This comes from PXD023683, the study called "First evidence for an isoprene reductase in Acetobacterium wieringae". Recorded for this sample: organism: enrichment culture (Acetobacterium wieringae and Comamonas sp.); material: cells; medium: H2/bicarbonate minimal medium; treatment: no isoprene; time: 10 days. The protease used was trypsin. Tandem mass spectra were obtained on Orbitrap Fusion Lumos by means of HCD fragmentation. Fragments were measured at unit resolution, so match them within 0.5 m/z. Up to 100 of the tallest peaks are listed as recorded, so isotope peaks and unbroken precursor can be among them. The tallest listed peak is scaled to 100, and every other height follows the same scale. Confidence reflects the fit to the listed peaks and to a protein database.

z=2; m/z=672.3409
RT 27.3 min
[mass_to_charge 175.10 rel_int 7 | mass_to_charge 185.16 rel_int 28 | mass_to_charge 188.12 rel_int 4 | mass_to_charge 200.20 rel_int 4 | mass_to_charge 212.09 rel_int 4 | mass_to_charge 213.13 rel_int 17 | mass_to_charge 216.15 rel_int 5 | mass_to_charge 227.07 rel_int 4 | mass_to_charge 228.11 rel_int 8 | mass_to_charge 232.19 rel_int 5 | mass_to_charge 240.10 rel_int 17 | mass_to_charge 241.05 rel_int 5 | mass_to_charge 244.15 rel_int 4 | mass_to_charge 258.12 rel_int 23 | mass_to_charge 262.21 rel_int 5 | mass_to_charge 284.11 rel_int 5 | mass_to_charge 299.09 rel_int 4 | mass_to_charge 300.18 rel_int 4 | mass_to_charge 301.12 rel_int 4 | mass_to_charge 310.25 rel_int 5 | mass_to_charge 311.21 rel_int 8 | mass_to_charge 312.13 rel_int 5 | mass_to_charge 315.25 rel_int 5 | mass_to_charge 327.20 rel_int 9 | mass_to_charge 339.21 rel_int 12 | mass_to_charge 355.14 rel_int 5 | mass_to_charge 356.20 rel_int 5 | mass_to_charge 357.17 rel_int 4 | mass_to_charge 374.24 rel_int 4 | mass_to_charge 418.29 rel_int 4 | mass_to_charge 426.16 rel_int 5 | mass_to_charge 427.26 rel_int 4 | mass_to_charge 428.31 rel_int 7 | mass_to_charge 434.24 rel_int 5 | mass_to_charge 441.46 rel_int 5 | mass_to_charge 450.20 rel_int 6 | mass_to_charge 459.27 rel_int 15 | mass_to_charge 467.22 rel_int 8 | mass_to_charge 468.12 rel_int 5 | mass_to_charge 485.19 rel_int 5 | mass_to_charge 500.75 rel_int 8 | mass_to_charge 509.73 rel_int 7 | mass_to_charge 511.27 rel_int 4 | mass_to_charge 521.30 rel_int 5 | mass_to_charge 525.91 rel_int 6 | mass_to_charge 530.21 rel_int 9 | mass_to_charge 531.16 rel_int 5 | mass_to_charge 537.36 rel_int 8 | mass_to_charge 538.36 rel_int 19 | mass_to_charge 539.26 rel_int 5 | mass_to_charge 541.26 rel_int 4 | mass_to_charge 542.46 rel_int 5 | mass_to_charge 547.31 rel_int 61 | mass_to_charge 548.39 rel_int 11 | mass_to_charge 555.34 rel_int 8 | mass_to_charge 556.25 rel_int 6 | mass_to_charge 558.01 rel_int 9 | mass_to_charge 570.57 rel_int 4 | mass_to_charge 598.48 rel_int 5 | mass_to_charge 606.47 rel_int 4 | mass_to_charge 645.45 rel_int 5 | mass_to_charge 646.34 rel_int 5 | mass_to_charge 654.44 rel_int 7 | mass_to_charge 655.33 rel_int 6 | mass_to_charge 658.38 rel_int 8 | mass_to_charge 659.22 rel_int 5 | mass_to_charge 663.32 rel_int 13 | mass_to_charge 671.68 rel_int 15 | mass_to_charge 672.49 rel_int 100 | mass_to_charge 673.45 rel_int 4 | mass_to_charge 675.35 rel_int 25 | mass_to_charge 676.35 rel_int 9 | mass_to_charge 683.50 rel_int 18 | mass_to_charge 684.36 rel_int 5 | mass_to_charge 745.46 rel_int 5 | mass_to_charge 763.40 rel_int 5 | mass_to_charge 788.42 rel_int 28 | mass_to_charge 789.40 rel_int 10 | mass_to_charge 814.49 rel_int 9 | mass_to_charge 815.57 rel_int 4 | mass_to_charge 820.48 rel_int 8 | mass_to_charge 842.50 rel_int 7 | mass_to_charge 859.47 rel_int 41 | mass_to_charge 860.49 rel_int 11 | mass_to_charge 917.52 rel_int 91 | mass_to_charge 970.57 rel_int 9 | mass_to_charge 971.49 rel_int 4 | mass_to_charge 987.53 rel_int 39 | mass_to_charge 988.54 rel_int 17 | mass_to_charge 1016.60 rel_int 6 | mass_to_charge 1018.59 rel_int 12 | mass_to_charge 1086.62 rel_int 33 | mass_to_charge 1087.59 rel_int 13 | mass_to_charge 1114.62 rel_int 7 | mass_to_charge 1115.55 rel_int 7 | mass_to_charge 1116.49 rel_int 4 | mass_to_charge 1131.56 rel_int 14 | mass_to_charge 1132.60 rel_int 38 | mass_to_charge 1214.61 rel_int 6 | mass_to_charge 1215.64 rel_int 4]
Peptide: EQVQALQPGMSR (99%)
PTMs: none | Chemical formula: C55H94N18O19S | Precursor mass error: +0.7 ppm | Intensity explained: 41% | Bond coverage: 10 of 11 | Precursor neutral mass: 1342.667 Da | Residues the ladder does not order: G9-M10
Peaks accounted for: y5 547.31, y8 859.47, y9 987.53, y10 1086.62, y7 788.42, y6 675.35, b2 258.12, b5-18 538.36, b2-18 240.10, y9 M+1 988.54, y10 M+1 1087.59, p-18^2+ 663.32, b3-18 339.21, y8 M+1 860.49, y5 M+1 548.39, y7 M+1 789.40, y6 M+1 676.35, y9-17 970.57, y5-17 530.21, y6-17 658.38, b4-18 467.22, y1 175.10, y8-17 842.50, y11 1214.61, y4 450.20, b4 485.19, y2 262.21, y6-17 M+1 659.22, y2-18 244.15, y9-17 M+1 971.49, y11 M+1 1215.64